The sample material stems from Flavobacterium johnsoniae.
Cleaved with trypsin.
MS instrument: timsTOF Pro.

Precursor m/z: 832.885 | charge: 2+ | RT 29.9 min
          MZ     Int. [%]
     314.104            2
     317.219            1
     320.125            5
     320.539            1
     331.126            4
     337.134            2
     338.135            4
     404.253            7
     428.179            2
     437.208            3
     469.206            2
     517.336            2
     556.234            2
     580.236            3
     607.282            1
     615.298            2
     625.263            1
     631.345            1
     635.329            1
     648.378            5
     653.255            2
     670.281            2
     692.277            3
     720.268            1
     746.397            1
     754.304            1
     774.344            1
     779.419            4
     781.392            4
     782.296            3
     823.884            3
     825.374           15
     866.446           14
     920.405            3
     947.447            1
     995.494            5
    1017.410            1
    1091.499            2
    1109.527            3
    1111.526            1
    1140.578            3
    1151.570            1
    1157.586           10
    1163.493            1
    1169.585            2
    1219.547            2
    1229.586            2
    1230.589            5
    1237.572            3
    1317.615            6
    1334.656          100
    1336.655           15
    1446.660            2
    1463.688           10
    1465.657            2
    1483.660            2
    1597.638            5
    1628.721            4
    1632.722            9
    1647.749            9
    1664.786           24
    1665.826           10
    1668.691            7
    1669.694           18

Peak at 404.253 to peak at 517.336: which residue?
Between the peaks lies a gap of 113.083, matching leucine or isoleucine (L/I), for which the residue mass is 113.084.

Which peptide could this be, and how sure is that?
SNEPQNESMMISAVK (confident)

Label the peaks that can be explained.
y3	317.22
y4	404.25
y5	517.34
y6	648.38
y7	779.42
y8	866.45
y9	995.49
y10	1109.53
y12	1334.66
y13	1463.69
b3	331.13
b4	428.18
b5	556.23
b6	670.28
b9	1017.41
y6-NH3	631.35
y12-NH3	1317.62
y13-NH3	1446.66
b3-NH3	314.10
b6-NH3	653.26
b7-NH3	782.30
precursor-H2O 2+	823.88
int. NEPQ	469.21